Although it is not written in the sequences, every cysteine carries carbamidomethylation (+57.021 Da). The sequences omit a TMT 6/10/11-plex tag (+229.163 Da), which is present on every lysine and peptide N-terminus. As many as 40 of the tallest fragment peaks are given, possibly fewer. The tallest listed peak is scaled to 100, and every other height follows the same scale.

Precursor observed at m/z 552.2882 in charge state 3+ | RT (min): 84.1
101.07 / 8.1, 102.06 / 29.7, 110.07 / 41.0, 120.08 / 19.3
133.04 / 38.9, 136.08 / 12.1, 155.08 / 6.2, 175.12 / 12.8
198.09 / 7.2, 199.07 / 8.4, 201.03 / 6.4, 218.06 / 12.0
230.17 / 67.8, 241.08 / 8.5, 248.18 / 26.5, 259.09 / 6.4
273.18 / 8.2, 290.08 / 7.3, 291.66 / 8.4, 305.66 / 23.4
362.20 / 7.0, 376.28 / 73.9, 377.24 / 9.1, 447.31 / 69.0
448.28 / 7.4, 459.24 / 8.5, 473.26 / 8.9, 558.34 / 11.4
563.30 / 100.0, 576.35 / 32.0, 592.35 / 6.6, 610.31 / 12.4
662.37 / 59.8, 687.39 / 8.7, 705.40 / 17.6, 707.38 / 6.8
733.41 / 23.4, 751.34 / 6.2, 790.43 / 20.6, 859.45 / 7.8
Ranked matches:
1. FADVAGCEEAK: 0.99
PTMs: only the fixed ones; Molecular formula: C66[13C]8H117N15[15N]2O23S; Theoretical neutral mass: 1653.8438 Da; Explained intensity: 73%; Bonds covered: 10 of 10; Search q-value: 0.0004; Source protein: Mitochondrial inner membrane m-AAA protease component AFG3L1 (Afg3l1, Q920A7); Location: 299-309
Marked peaks: 563.30 b3, 376.28 y1, 447.31 y2, 230.17 intact tag, 662.37 b4, 133.04 immonium C(cam), 576.35 y3, 102.06 immonium E, 733.41 b5, 790.43 b6, 120.08 immonium F, 705.40 y4, 218.06 int GC, 558.34 y3-18, 377.24 b1, 687.39 y4-18, 241.08 int EE-18, 448.28 b2, 290.08 int CE, 259.09 int EE

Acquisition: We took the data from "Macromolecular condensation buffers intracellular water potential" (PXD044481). Species sampled: Mus musculus. Sample conditions: material: primary lung fibroblasts; tmt channels: control, hypoosmotic, hyperosmotic, low temperature, high temperature (duplicates) mixed in one run. The proteins had been digested by trypsin. Tandem mass spectra were obtained on Q Exactive by means of HCD fragmentation.